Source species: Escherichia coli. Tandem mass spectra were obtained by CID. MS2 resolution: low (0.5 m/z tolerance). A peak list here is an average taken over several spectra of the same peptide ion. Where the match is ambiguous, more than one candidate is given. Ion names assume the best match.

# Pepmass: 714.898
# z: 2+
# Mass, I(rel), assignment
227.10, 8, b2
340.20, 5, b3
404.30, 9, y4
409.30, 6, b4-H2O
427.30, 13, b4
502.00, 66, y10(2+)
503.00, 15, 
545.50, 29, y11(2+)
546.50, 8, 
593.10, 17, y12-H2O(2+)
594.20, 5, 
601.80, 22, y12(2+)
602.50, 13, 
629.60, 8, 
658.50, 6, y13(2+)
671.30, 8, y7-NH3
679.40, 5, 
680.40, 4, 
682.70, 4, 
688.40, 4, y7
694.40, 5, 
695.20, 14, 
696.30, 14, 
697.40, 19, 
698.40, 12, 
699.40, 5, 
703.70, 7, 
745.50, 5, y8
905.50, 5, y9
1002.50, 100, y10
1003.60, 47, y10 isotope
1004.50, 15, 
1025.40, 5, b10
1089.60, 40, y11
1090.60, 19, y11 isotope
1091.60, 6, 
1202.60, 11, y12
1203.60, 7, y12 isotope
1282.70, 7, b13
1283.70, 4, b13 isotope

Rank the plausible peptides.
ILLSPC(cam)GNAVSAVK
How sure: 99%

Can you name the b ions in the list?
b2, b3, b4, b10 and b13.

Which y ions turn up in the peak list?
y4, y7, y8, y9, y10, y11, y12 and y13.

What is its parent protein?
Protein FimF (fimF, P08189), residues 73 to 86.